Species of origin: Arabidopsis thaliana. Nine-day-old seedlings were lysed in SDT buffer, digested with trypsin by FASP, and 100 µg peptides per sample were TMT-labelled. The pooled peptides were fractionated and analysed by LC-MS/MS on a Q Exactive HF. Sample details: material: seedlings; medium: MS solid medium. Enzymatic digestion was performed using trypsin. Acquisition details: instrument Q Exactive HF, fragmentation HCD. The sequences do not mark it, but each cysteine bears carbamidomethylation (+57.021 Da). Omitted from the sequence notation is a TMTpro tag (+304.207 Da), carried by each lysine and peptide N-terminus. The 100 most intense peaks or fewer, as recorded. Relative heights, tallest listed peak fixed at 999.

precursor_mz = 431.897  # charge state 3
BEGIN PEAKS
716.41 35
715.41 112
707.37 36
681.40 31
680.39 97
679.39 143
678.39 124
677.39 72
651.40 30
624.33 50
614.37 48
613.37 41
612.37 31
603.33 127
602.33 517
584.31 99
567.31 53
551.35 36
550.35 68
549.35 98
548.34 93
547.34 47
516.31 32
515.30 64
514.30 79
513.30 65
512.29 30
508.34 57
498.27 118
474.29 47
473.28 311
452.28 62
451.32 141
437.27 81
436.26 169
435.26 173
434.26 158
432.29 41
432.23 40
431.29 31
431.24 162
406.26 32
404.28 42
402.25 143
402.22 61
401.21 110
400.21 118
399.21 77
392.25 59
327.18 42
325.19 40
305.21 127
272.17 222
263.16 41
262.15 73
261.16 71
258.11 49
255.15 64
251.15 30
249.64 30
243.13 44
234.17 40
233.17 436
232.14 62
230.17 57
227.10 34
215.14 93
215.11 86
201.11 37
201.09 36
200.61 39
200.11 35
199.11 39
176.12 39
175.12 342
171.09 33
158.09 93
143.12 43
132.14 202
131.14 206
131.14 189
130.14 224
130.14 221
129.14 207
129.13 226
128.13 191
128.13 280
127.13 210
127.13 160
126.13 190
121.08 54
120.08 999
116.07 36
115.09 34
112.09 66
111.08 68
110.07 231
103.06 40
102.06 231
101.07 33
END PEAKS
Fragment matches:
ion	m/z
y1	175.12
y2	272.17
y4	498.27
y4²⁺	249.64
b1	452.28
b2	567.31
b3	624.33
y1-NH3	158.09
y2-NH3	255.15
b4-H2O	707.37
E immonium	102.06
R-NH3 immonium	112.09
F immonium	120.08
intact tag	305.21
reporter ion	126.13
reporter ion	127.13
reporter ion	127.13
reporter ion	128.13
reporter ion	128.13
reporter ion	129.13
reporter ion	129.14
reporter ion	130.14
reporter ion	130.14
reporter ion	131.14
reporter ion	131.14
reporter ion	132.14
E immonium iso1	103.06
F immonium iso1	121.08
y1 iso1	176.12
Putative peptide: FDGTAPEPR
Estimated probability: 99%
Lower-ranked matches: -
PTMs: only the fixed ones; Monoisotopic mass: 1292.6686 Da; Bond coverage: 6 of 8; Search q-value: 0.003; Precursor neutral mass: 1292.669 Da